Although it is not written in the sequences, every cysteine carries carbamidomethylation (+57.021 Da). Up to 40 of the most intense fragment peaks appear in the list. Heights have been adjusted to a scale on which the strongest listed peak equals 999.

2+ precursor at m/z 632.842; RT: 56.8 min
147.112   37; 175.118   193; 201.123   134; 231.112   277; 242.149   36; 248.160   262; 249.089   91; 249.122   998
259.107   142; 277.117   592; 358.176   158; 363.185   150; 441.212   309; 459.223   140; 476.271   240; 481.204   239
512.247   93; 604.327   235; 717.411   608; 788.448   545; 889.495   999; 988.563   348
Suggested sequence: EFVTALQLDTK
Match probability: 0.99
Lower-ranked matches: none
PTMs: none | Calculated mass: 1263.6711 Da | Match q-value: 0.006 | Precursor neutral mass: 1263.669 Da
Ions assigned: y1 (147.112), VT internal (201.123), LQ internal (242.149), y2 (248.160), a2 (249.122), b2-H2O (259.107), b2 (277.117), b3-H2O (358.176), y3 (363.185), b4-H2O (459.223), y4 (476.271), y5 (604.327), y6 (717.411), y7 (788.448), y8 (889.495), y9 (988.563)

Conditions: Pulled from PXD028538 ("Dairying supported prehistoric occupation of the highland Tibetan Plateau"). Recorded for this sample: extract: SP3 protein extraction, tryptic peptides. Proteolysis: trypsin. The data come from Q Exactive.